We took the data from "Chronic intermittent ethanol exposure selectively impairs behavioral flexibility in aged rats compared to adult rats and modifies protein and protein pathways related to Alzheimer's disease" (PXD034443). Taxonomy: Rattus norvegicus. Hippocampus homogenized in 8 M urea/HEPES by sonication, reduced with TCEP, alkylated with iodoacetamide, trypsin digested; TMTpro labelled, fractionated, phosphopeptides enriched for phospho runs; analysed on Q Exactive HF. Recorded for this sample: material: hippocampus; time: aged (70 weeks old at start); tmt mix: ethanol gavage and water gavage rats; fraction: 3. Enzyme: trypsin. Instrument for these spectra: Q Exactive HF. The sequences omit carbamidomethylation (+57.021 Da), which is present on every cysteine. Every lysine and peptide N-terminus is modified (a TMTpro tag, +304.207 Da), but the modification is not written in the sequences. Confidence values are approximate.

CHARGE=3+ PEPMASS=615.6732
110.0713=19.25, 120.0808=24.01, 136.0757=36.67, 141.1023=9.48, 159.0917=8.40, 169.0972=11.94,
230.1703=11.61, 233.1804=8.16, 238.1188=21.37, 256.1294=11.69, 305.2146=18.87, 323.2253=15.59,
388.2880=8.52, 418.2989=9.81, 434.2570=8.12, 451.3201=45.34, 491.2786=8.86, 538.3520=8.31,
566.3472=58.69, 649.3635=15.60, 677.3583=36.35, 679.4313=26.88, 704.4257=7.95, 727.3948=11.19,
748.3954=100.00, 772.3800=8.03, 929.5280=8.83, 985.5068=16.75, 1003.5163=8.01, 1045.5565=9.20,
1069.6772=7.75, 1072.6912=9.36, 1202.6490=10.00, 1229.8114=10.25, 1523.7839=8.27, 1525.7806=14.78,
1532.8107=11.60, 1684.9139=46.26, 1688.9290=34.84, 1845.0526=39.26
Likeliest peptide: EGWAPASYIDK
Conf.: 0.99
Lower-ranked matches: none close
Chemical formula: C73[13C]14H131N15[15N]4O24
Calculated mass: 1843.9965 Da
Precursor error: +0.7 ppm
Matched intensity: 57%
Bonds covered: 9 of 10
Source protein: SH3 and PX domains 2A (Sh3pxd2a, A0ABK0LP68)
Position in protein: 493-503
Species: Rattus norvegicus
Measured neutral mass: 1843.998 Da
Fragment ions: 451.3201 is y1 | 566.3472 is y2 | 679.4313 is y3 | 929.5280 is y5 | 434.2570 is b1 | 491.2786 is b2 | 677.3583 is b3 | 748.3954 is b4 | 1003.5163 is b7 | 985.5068 is b7-H2O | 649.3635 is a3 | 141.1023 is internal AP-CO | 169.0972 is internal AP | 238.1188 is internal PAS-H2O | 256.1294 is internal PAS | 136.0757 is Y immonium | 159.0917 is W immonium | 305.2146 is whole tag